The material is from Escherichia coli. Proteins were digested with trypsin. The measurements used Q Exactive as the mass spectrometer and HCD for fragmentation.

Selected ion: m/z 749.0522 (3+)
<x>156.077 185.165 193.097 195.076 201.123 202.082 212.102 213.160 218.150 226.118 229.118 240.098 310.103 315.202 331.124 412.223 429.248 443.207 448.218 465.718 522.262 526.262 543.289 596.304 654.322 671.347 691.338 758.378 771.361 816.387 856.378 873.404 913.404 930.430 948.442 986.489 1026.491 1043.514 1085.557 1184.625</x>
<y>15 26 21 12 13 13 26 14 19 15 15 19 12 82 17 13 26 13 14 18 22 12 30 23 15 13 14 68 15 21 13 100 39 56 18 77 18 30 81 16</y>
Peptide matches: {"[Carbamidomethyl]-EADKLGYNLVVLDSQNNPAK": "55%", "E[Carbamidomethyl]ADKLGYNLVVLDSQNNPAK": "10%", "something unlisted": "35%"}
The peaks do not settle the modification site.
Assignments, assuming the first: 218.150 is y2 +AK, 315.202 is y3 +P, 429.248 is y4 +N, 543.289 is y5 +N, 758.378 is y7 +SQ, 873.404 is y8 +D, 986.489 is y9 +L, 1085.557 is y10 +V, 1184.625 is y11 +V, 948.442 is b8, 201.123 is y2-NH3, 412.223 is y4-NH3, 526.262 is y5-NH3, 856.378 is y8-NH3, 240.098 is b2-H2O, 596.304 is b5-H2O, 816.387 is b7-H2O, 930.430 is b8-H2O, 465.718 is b8-H2O^2, 1043.514 is b9-H2O, 522.262 is b9-H2O^2, 185.165 is int(LV-CO), 212.102 is int(NP), 213.160 is int(LV), 229.118 is int(LD), 331.124 is int(DSQ), 448.218 is int(LGYN)